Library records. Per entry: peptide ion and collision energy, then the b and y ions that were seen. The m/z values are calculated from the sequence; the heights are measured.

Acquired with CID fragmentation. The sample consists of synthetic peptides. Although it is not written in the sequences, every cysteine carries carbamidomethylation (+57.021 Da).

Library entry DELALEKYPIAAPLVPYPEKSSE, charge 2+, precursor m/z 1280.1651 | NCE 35
358.161 1 "b3"
429.198 4 "b4"
450.219 5 "y4"
542.282 4 "b5"
579.262 1 "y5"
622.332 1 "b11++"
623.322 1 "y11++"
671.325 7 "b6"
676.315 38 "y6"
694.359 1 "y13++"
706.377 1 "b13++"
750.901 1 "y14++"
799.420 4 "b7"
799.427 4 "y15++"
812.453 1 "b15++"
839.378 4 "y7"
880.959 1 "y16++"
936.431 100 "y8"
942.511 1 "b17++"
945.006 22 "y17++"
962.483 40 "b8"
991.038 1 "b18++"
1009.528 4 "y18++"
1035.499 15 "y9"
1055.559 1 "b19++"
1059.536 2 "b9"
1066.070 4 "y19++"
1101.588 5 "y20++"
1119.606 1 "b20++"
1148.583 2 "y10"
1158.130 12 "y21++"
1163.122 2 "b21++"
1172.620 8 "b10"
1206.639 3 "b22++"
1222.652 21 "y22++"
1243.657 8 "b11"
1245.636 58 "y11"
1314.694 19 "b12"
1316.673 20 "y12"
1387.710 16 "y13"
1411.747 1 "b13"
1500.794 3 "y14"
1524.831 6 "b14"
1597.847 85 "y15"
1623.899 56 "b15"
1720.952 1 "b16"
1760.911 32 "y16"
1884.015 11 "b17"
1889.005 9 "y17"
1981.068 1 "b18"

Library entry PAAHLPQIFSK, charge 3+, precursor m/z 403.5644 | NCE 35
117.576 1 "y2++"
147.113 1 "y1"
169.097 1 "b2"
189.100 2 "b4++"
191.110 1 "y3++"
234.145 2 "y2"
240.134 1 "b3"
245.642 8 "b5++"
247.652 1 "y4++"
294.169 2 "b6++"
311.682 1 "y5++"
358.198 10 "b7++"
360.208 100 "y6++"
377.193 33 "b4"
381.213 4 "y3"
414.740 3 "b8++"
416.750 7 "y7++"
485.279 2 "y8++"
488.274 3 "b9++"
490.277 27 "b5"
494.297 8 "y4"
520.798 7 "y9++"
531.790 2 "b10++"
556.317 23 "y10++"
587.330 1 "b6"
622.356 4 "y5"
715.389 2 "b7"
719.409 31 "y6"
828.473 1 "b8"
832.493 1 "y7"
969.552 1 "y8"
975.541 1 "b9"

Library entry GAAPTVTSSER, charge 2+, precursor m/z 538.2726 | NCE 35
175.119 1 "y1"
200.103 3 "b3"
297.156 1 "b4"
304.162 1 "y2"
391.194 2 "y3"
398.203 1 "b5"
438.725 100 "y8++"
474.243 27 "y9++"
478.226 5 "y4"
497.272 10 "b6"
509.762 1 "y10++"
579.273 15 "y5"
598.320 3 "b7"
678.342 3 "y6"
685.352 2 "b8"
772.384 1 "b9"
779.389 2 "y7"
876.442 17 "y8"
901.426 1 "b10"
947.479 1 "y9"

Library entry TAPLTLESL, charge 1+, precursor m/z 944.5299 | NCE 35
270.145 1 "b3"
348.177 1 "y3"
383.229 1 "b4"
461.261 1 "y4"
484.277 3 "b5"
562.308 5 "y5"
597.361 10 "b6"
675.392 1 "y6"
726.403 21 "b7"
772.445 100 "y7"
813.435 15 "b8"
843.482 1 "y8"

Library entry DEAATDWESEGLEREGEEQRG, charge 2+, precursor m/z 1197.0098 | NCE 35
360.199 3 "y3"
387.151 1 "b4"
488.199 1 "b5"
489.242 4 "y4"
603.226 1 "b6"
618.284 1 "y5"
630.302 7 "y11++"
675.306 7 "y6"
694.824 1 "y12++"
738.340 14 "y13++"
789.305 1 "b7"
795.339 1 "b14++"
802.861 1 "y14++"
804.348 3 "y7"
888.371 1 "b16++"
895.901 100 "y15++"
918.348 2 "b8"
952.893 1 "b17++"
953.414 2 "y16++"
960.449 6 "y8"
1003.938 1 "y17++"
1005.380 1 "b9"
1017.414 1 "b18++"
1039.457 2 "y18++"
1074.975 21 "y19++"
1081.443 1 "b19++"
1089.492 1 "y9"
1134.422 1 "b10"
1139.496 62 "y20++"
1159.494 5 "b20++"
1202.576 1 "y10"
1259.597 8 "y11"
1304.528 1 "b12"
1388.640 1 "y12"
1433.570 1 "b13"
1475.672 2 "y13"
1589.671 1 "b14"
1604.715 1 "y14"
1718.714 3 "b15"
1775.735 1 "b16"
1790.794 1 "y15"
1904.778 3 "b17"
1905.821 1 "y16"

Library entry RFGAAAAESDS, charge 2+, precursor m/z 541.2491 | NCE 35
221.077 7 "y2"
252.140 1 "b5++"
287.658 1 "b6++"
304.177 2 "b2"
308.109 13 "y3"
323.177 5 "b7++"
361.198 1 "b3"
387.698 25 "b8++"
431.214 10 "b9++"
432.235 9 "b4"
437.151 17 "y4"
488.728 100 "b10++"
503.272 16 "b5"
508.189 16 "y5"
574.310 40 "b6"
579.226 8 "y6"
645.347 51 "b7"
650.263 5 "y7"
721.300 1 "y8"
774.389 65 "b8"
778.321 2 "y9"
861.421 27 "b9"
925.390 1 "y10"
976.448 7 "b10"

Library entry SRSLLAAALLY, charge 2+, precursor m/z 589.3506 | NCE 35
182.081 2 "y1"
244.140 1 "b2"
295.165 13 "y2"
331.172 1 "b3"
350.211 1 "b7++"
385.730 6 "b8++"
408.249 4 "y3"
442.272 52 "b9++"
444.257 1 "b4"
479.286 4 "y4"
498.814 100 "b10++"
545.835 1 "y10++"
550.324 2 "y5"
557.341 3 "b5"
621.361 2 "y6"
628.378 5 "b6"
699.415 7 "b7"
734.445 1 "y7"
770.452 14 "b8"
847.529 1 "y8"
883.536 45 "b9"
934.561 1 "y9"
996.620 7 "b10"

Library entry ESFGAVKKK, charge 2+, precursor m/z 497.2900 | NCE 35
147.113 20 "y1"
217.082 6 "b2"
251.689 1 "y4++"
275.208 24 "y2"
287.208 1 "y5++"
364.150 4 "b3"
389.253 48 "y7++"
403.303 42 "y3"
424.237 49 "b8++"
432.769 100 "y8++"
502.371 10 "y4"
573.408 37 "y5"
591.277 38 "b6"
630.430 50 "y6"
719.372 19 "b7"
777.498 22 "y7"
847.467 90 "b8"
864.530 6 "y8"

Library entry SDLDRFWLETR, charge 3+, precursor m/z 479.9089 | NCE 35
175.119 4 "y1"
203.066 12 "b2"
203.108 12 "y3++"
259.650 4 "y4++"
276.167 6 "y2"
294.143 1 "b5++"
316.150 3 "b3"
352.690 5 "y5++"
367.677 3 "b6++"
405.209 23 "y3"
426.224 1 "y6++"
431.177 1 "b4"
460.717 28 "b7++"
504.275 4 "y7++"
517.259 14 "b8++"
518.293 32 "y4"
561.788 26 "y8++"
581.780 3 "b9++"
587.278 2 "b5"
618.330 100 "y9++"
632.304 1 "b10++"
675.844 6 "y10++"
704.373 3 "y5"
734.347 4 "b6"
851.441 1 "y6"
920.426 5 "b7"
1033.510 1 "b8"

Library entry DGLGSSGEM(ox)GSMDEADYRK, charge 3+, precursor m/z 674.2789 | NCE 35
233.642 1 "y3++"
286.140 4 "b3"
291.156 1 "y4++"
303.214 1 "y2"
343.161 2 "b4"
391.196 1 "y6++"
430.193 2 "b5"
448.709 1 "y7++"
466.277 2 "y3"
514.229 1 "y8++"
517.225 1 "b6"
557.745 1 "y9++"
574.247 4 "b7"
581.304 1 "y4"
586.256 3 "y10++"
652.341 7 "y5"
659.774 8 "y11++"
703.289 1 "b8"
724.295 2 "y12++"
752.806 15 "y13++"
781.384 2 "y6"
796.322 21 "y14++"
839.838 23 "y15++"
868.349 100 "y16++"
896.411 2 "y7"
907.346 1 "b10"
924.891 1 "y17++"
937.862 1 "b18++"
953.401 1 "y18++"
994.378 1 "b11"
1027.451 1 "y8"
1114.483 1 "y9"
1171.505 1 "y10"
1240.446 1 "b13"
1318.540 1 "y11"

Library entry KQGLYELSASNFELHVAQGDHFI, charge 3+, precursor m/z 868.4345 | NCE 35
257.161 2 "b2"
266.132 2 "y4++"
279.170 5 "y2"
314.182 1 "b3"
360.190 2 "b6++"
394.190 1 "y7++"
416.229 13 "y3"
427.266 8 "b4"
460.248 1 "b8++"
512.254 13 "y9++"
531.256 6 "y4"
539.282 7 "b10++"
568.796 12 "y10++"
588.278 17 "y5"
590.330 34 "b5"
596.304 7 "b11++"
633.317 5 "y11++"
669.838 7 "b12++"
706.852 8 "y12++"
716.336 12 "y6"
719.372 69 "b6"
734.359 9 "b13++"
763.873 6 "y13++"
787.373 72 "y7"
807.389 16 "y14++"
832.456 31 "b7"
842.908 14 "y15++"
859.431 19 "b15++"
886.424 62 "y16++"
886.442 62 "y8"
908.965 73 "b16++"
919.488 8 "b8"
942.966 15 "y17++"
944.484 38 "b17++"
990.525 12 "b9"
1007.487 23 "y18++"
1008.513 46 "b18++"
1023.501 45 "y9"
1037.024 7 "b19++"
1077.557 11 "b10"
1089.019 46 "y19++"
1094.537 100 "b20++"
1136.585 17 "y10"
1145.561 10 "y20++"
1163.067 47 "b21++"
1174.071 69 "y21++"
1191.600 6 "b11"
1236.601 2 "b22++"
1238.101 48 "y22++"
1265.627 10 "y11"
1338.669 4 "b12"
1412.696 4 "y12"
1467.711 10 "b13"
1526.739 2 "y13"
1580.796 15 "b14"
1613.771 3 "y14"
1684.808 1 "y15"
1717.854 1 "b15"
1771.840 2 "y16"
1816.923 1 "b16"
1884.924 1 "y17"
1887.960 1 "b17"

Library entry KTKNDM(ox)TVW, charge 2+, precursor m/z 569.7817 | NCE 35
205.097 18 "y1"
230.150 5 "b2"
294.161 1 "b5++"
304.166 8 "y2"
358.245 4 "b3"
367.679 4 "b6++"
405.213 2 "y3"
418.203 9 "b7++"
455.210 2 "y7++"
467.737 100 "b8++"
472.288 3 "b4"
505.734 1 "y8++"
552.249 23 "y4"
587.315 18 "b5"
667.276 1 "y5"
734.350 9 "b6"
781.319 1 "y6"
835.398 8 "b7"
909.413 4 "y7"
934.466 45 "b8"
1010.461 13 "y8"

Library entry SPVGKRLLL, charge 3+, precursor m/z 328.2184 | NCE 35
132.102 5 "y1"
185.092 14 "b2"
235.142 2 "b5++"
245.186 1 "y2"
257.689 1 "y4++"
284.160 5 "b3"
313.193 15 "b6++"
341.182 2 "b4"
350.247 18 "y6++"
358.270 1 "y3"
369.735 1 "b7++"
399.782 100 "y7++"
426.277 15 "b8++"
448.308 82 "y8++"
469.277 1 "b5"
514.371 1 "y4"
625.378 1 "b6"
642.466 1 "y5"
699.488 1 "y6"
798.556 1 "y7"